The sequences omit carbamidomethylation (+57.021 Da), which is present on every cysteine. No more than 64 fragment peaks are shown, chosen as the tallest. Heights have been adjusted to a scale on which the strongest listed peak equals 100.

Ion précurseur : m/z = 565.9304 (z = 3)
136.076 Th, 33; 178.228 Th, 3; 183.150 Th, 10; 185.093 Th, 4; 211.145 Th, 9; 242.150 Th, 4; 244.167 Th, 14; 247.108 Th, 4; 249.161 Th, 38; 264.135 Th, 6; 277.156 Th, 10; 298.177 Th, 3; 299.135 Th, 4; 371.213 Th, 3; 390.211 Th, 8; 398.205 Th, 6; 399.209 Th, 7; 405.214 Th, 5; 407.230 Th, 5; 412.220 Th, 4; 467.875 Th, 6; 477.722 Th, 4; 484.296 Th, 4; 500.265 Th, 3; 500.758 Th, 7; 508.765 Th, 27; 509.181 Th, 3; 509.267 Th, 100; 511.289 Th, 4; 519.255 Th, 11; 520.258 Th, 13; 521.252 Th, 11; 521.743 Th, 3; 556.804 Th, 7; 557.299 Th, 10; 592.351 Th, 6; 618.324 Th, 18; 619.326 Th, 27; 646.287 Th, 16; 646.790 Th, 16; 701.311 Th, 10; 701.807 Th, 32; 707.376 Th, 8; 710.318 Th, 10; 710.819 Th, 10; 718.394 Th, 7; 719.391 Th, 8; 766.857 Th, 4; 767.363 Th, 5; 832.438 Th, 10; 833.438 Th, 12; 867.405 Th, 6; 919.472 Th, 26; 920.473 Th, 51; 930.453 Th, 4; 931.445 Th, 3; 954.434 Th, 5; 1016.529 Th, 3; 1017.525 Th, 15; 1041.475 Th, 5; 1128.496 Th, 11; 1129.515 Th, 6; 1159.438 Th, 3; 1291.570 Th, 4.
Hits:
- YLQYSSSCN(deam)GKYPK, probability 0.99
Modifications: deamidation on N9
Matched intensity: 35%
Measured neutral mass: 1694.769 Da
Order taken from the database: G10-K11, P13-K14
Fragment ions:
244.167,y(2)+
407.230,y(3)+
592.351,y(5)+
707.376,y(6)+
867.405,y(7)+
954.434,y(8)+
477.722,y(8)++
1041.475,y(9)+
1128.496,y(10)+
1291.570,y(11)+
646.287,y(11)++
710.318,y(12)++
766.857,y(13)++
277.156,b(2)+
405.214,b(3)+
701.311,y(12)-H2O++
701.807,y(12)-NH3++
249.161,a(2)+
136.076,Y immonium
646.790,y(11)++ M+1
710.819,y(12)++ M+1
767.363,y(13)++ M+1

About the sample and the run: Proteolytic enzyme: trypsin. Recorded with HCD fragmentation (instrument: Orbitrap Fusion Lumos).